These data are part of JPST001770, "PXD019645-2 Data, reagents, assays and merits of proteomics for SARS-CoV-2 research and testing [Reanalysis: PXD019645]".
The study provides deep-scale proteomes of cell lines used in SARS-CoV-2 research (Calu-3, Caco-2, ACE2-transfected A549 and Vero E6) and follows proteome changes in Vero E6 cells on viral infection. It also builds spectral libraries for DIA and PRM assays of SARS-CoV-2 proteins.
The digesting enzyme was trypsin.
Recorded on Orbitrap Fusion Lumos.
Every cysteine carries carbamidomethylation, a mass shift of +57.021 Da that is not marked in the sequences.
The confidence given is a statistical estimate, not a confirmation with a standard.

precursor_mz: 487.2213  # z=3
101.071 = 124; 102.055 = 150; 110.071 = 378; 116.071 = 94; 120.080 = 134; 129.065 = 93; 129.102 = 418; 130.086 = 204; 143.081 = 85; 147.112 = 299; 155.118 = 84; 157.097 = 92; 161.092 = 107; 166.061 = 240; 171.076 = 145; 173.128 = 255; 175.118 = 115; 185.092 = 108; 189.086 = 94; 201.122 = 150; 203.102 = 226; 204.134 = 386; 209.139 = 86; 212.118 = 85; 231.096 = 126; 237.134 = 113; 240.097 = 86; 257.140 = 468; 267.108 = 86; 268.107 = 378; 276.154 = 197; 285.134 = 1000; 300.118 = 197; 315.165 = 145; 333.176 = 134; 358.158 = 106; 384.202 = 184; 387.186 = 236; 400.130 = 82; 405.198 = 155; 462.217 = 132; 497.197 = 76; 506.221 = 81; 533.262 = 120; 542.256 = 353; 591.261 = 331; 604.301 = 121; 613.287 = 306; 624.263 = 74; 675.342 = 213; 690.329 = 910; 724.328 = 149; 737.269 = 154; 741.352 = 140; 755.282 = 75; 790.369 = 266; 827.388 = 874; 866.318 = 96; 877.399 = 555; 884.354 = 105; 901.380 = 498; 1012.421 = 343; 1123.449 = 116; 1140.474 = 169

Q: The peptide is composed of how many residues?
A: Residues: 12.

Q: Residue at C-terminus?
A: Lysine [K].

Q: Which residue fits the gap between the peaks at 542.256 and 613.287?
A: The residue mass of alanine (A) is 71.037, which matches the gap of 71.031.

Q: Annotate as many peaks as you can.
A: 147.112 is y1 | 276.154 is y2 | 405.198 is y3 | 203.102 is y3++ | 542.256 is y4 | 613.287 is y5 | 741.352 is y6 | 901.380 is y7 | 201.122 is b2 | 129.102 is y1-H2O | 130.086 is y1-NH3 | 387.186 is y3-H2O | 724.328 is y6-NH3 | 884.354 is y7-NH3 | 1012.421 is y8-NH3 | 506.221 is y8-H2O++ | 1140.474 is y9-H2O | 173.128 is a2 | 101.071 is imm. Q | 102.055 is imm. E | 110.071 is imm. H

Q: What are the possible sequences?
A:
#1 LSTEQCQAHEEK - 99%